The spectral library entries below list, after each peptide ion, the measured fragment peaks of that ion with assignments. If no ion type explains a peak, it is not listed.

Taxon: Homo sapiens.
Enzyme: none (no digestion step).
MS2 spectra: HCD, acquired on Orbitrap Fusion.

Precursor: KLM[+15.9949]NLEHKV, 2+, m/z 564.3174
84.081(100) "imm K-17"
86.097(18) "imm L/I"
110.072(33) "imm H"
246.183(18) "y2"
383.242(16) "y3"
505.780(38) "b8^2+"
532.320(13) "precursor-64^2+"
555.808(14) "precursor-17^2+"
745.398(12) "b6"
818.457(15) "b7-64"
882.459(14) "b7"
886.448(10) "y7"
ID confidence: 0.98